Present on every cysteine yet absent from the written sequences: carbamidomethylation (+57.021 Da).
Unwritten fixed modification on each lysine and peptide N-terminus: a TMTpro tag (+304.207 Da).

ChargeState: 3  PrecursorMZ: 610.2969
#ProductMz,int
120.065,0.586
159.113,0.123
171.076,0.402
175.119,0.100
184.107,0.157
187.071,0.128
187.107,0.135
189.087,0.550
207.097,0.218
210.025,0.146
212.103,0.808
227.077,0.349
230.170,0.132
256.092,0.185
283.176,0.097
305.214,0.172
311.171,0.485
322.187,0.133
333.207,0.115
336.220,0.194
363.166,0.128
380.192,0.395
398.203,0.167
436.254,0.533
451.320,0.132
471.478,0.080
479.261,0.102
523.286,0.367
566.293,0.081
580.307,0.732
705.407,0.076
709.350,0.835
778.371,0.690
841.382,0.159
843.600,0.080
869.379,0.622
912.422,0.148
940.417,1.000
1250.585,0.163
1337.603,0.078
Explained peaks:
- 120.065: y1+
- 207.097: y2+
- 436.254: b1+
- 523.286: b2+
- 580.307: b3+
- 709.350: b4+
- 869.379: b5+
- 940.417: b6+
- 1250.585: b9+
- 1337.603: b10+
- 189.087: y2-H2O+
- 841.382: a5+
- 912.422: a6+
- 159.113: int(VS-CO)
- 184.107: int(PN-CO)
- 187.071: int(GE)
- 187.107: int(VS)
- 212.103: int(PN)
- 311.171: int(PNV)
- 398.203: int(PNVS)
- 305.214: cleaved tag
Proposed sequence: MSGECAPNVSVSVST, 99%
Modified residues: only the fixed ones
Calculated monoisotopic mass: 1827.8667 Da
Error: +1.2 ppm
Intensity explained: 69%
Bond coverage: 10 of 14
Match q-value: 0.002
Source protein: Keratin, type II cytoskeletal 1 (KRT1, P04264)
Precursor neutral mass: 1827.869 Da
Specificity: one end was not made by the enzyme

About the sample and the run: This sample is of Rattus norvegicus origin. Cleavage enzyme: trypsin. The instrument used was Orbitrap Exploris 480. Multiply charged fragments may be listed at their singly charged m/z, since the data were charge-deconvoluted.